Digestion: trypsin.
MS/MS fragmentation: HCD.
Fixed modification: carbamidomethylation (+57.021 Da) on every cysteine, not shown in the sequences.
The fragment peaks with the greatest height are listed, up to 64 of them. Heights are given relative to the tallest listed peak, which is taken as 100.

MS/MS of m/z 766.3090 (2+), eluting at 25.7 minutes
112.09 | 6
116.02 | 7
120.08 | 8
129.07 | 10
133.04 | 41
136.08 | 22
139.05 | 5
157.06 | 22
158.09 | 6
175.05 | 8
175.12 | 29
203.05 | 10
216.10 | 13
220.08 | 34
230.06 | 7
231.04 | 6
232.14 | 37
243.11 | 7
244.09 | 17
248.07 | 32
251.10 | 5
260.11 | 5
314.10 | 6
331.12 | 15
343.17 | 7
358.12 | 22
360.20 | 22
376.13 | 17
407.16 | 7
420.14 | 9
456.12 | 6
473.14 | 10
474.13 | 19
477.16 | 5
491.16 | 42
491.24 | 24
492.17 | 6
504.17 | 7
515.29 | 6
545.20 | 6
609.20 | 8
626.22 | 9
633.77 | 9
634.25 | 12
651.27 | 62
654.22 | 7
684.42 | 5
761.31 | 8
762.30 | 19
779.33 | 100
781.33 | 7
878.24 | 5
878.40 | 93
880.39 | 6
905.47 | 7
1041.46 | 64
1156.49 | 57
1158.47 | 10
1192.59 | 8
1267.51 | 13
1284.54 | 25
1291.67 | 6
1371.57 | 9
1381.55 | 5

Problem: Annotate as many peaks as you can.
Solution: 779.33 [y6] | 878.40 [y7] | 1041.46 [y8] | 651.27 [y5] | 1156.49 [y9] | 491.16 [b4] | 133.04 [a1] | 232.14 [y2] | 220.08 [a2] | 248.07 [b2] | 175.12 [y1] | 1284.54 [y10] | 491.24 [y4] | 358.12 [b3-18] | 136.08 [imm Y] | 360.20 [y3] | 474.13 [b4-17] | 762.30 [y6-17] | 244.09 [internal-QD] | 376.13 [b3] | 331.12 [internal-SQD] | 216.10 [internal-SQ] | 1267.51 [y10-17] | 473.14 [b4-18] | 420.14 [internal-QCM] | 626.22 [a5] | 633.77 [y10-18(2+)] | 1371.57 [y11] | 230.06 [b2-18] | 343.17 [y3-17] | 407.16 [internal-QDY] | 654.22 [b5] | 158.09 [y1-17] | 112.09 [imm R-17] | 477.16 [internal-CMQG] | 260.11 [internal-MQ]

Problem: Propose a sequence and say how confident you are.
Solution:
1. CSQDYVQCMQGR (prob. 0.99)

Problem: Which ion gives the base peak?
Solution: The peak at m/z 779.33 comes from y6, that is, the last 6 residues (QCMQGR), charge 1+.

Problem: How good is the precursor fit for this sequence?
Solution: Taking 766.3080 as the calculated m/z, the error equals +1.4 ppm.

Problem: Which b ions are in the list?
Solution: b2, b3, b4 and b5.

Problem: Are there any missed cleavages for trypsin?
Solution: Zero missed sites.